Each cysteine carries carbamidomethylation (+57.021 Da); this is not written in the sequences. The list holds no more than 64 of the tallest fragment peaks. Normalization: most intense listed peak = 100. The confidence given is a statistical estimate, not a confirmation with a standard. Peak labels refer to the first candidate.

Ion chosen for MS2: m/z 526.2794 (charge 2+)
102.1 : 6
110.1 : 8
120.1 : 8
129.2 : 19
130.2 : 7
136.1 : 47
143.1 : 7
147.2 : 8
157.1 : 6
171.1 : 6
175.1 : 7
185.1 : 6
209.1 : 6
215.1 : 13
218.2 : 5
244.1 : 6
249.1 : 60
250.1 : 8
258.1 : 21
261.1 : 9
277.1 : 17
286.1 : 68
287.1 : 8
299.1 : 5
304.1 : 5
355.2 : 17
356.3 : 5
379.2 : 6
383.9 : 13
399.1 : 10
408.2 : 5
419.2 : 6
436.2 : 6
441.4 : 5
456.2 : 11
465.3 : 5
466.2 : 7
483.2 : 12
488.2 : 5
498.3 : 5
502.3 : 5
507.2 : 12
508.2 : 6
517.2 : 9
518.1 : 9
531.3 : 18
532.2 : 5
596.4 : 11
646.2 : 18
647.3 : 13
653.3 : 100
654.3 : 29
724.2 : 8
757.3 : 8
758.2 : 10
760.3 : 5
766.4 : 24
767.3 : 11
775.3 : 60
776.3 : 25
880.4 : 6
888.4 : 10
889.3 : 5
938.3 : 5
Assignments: 147.2 -> y_1 +K; 218.2 -> y_2 +A; 355.2 -> y_3 +H; 483.2 -> y_4 +Q; 596.4 -> y_5 +I; 653.3 -> y_6 +G; 766.4 -> y_7 +I; 383.9 -> y_7^2+; 419.2 -> y_8^2+ +A; 215.1 -> b_2 +[+27.9949]-AD; 286.1 -> b_3 +A; 399.1 -> b_4 +I; 456.2 -> b_5 +G; 129.2 -> y_1-H2O; 465.3 -> y_4-H2O; 466.2 -> y_4-NH3; 888.4 -> b_9-NH3; 258.1 -> a_3; 517.2 -> prec-H2O^2+; 110.1 -> H immonium; 356.3 -> y_3 isotope; 654.3 -> y_6 isotope; 767.3 -> y_7 isotope; 889.3 -> b_9-NH3 isotope
Likeliest peptide: [+27.9949]-ADAIGIQHAK - highly likely
PTMs: formylation on the N-terminus; Molecular formula: C45H74N14O15; Intensity explained: 48%; Backbone bonds with an ion: 8 of 9; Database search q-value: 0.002; Precursor neutral mass: 1050.544 Da; Order taken from the database: A1-D2

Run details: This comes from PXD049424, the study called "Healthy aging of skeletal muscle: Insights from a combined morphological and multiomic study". The sample was taken from Homo sapiens. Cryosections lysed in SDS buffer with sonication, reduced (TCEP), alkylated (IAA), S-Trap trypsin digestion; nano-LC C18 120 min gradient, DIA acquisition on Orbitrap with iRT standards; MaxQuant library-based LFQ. Experimental condition: material: skeletal muscle biopsy; clinical group: healthy (no neuromuscular disorder); extract: whole tissue protein lysate, tryptic digest. For digestion, trypsin was used. The mass spectrometer used was Orbitrap Fusion Lumos, with HCD as the fragmentation method. Low-resolution MS/MS; allow 0.5 m/z on fragment masses.